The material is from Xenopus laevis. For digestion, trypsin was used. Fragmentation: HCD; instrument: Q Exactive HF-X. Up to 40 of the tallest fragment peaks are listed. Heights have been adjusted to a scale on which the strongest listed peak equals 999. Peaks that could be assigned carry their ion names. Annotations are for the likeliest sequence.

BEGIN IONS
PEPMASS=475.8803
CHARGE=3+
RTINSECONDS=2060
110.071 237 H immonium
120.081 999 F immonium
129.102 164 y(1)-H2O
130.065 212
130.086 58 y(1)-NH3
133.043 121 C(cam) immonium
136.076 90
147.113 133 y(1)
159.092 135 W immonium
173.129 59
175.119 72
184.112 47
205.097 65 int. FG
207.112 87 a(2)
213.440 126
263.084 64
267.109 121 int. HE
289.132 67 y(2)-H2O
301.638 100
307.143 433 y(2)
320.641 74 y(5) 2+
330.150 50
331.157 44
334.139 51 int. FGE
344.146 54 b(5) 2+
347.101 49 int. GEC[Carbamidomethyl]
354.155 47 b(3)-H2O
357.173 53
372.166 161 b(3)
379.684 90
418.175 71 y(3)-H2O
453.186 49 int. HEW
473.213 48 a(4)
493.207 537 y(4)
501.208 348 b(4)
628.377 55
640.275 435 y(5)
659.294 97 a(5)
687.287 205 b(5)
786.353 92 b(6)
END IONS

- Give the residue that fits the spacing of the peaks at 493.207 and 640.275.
  Here the gap is 147.068, a match for phenylalanine (F) with its residue mass of 147.068.

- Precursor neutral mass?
  1424.619 Da [(m/z − 1.00728) × 3].

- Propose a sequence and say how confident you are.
  SFHEWVFGEC[Carbamidomethyl]K
Match confidence: confident
Alternatives: none found

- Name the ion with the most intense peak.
  m/z 120.081: F immonium, the immonium ion of phenylalanine.

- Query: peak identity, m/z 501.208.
  m/z 501.208 corresponds to b(4), i.e. the first 4 residues (SFHE), charge 1+.

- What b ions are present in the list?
  b3, b4, b5 and b6.